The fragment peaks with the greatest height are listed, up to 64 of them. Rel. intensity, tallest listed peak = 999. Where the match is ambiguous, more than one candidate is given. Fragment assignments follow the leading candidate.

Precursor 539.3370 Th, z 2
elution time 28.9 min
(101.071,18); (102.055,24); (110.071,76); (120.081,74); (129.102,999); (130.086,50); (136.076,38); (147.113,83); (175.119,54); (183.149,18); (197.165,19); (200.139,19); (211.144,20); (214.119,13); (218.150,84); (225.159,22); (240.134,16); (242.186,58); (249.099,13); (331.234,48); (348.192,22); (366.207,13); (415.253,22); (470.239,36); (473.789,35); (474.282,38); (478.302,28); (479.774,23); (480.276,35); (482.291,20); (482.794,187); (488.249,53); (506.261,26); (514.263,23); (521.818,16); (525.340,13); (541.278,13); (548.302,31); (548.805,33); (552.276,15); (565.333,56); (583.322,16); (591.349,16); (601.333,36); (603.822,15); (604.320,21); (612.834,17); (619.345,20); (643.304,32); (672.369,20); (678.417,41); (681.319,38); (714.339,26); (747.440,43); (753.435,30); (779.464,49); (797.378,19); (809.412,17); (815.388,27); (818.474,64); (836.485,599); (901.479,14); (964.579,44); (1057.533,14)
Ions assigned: 147.113 = y1 +K; 218.150 = y2 +A; 331.234 = y3 +I; 478.302 = y4 +F; 565.333 = y5 +S; 678.417 = y6 +L; 779.464 = y7 +T; 836.485 = y8 +G; 964.579 = y9 +K; 482.794 = y9^2; 242.186 = b2 +LK; 747.440 = b7; 129.102 = y1-H2O; 130.086 = y1-NH3; 200.139 = y2-H2O; 548.302 = y5-NH3; 818.474 = y8-H2O; 473.789 = y9-H2O^2; 474.282 = y9-NH3^2; 225.159 = b2-NH3; 348.192 = int. LSF; 120.081 = imm F
Peptide candidates:
* LKGTLSFIAK (very strong)
Mods: none
Monoisotopic mass: 1076.6594 Da

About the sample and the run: The sample was sourced from Homo sapiens. Proteolysis: trypsin. The peptide ions were fragmented by HCD; the mass spectrometer was Q Exactive.